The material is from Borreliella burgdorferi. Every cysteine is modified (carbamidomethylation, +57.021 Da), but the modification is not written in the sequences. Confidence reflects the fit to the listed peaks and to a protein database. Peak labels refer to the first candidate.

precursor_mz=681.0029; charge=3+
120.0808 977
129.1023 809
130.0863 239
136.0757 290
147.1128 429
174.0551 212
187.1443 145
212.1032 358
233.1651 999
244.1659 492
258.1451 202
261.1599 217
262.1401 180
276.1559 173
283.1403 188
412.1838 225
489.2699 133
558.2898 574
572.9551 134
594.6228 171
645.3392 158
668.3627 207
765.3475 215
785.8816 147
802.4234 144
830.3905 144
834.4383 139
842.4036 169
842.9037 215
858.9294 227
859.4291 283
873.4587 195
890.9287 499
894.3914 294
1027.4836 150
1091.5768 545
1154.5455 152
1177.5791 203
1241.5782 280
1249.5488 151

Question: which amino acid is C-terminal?
K, lysine.

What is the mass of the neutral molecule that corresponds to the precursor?
2039.987 Da, found by subtracting 1.00728 from the m/z and multiplying the difference by 3.

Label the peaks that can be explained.
y1 +K	147.11
y2 +D	262.14
y4 +VQ	489.27
y6 +EM[Oxidation]	765.35
y7 +E	894.39
y9 +FL	1154.55
y10 +S	1241.58
y14++	842.40
y15++ +P	890.93
b2 +FI	261.16
y1-H2O	129.10
y1-NH3	130.09
y7-CH4SO	830.39
y10-CH4SO	1177.58
y15-CH4SO++	858.93
a2	233.17
internal PN	212.10
internal EK	258.15
internal PNA	283.14
internal PNAE	412.18
imm. F	120.08
y14++ 13C	842.90
y15-CH4SO++ 13C	859.43

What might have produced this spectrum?
#1 FIPNAEKSFLEEM[Oxidation]VQDK (0.99)

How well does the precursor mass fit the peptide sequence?
The calculated m/z is 681.0031, so the error is -0.3 ppm.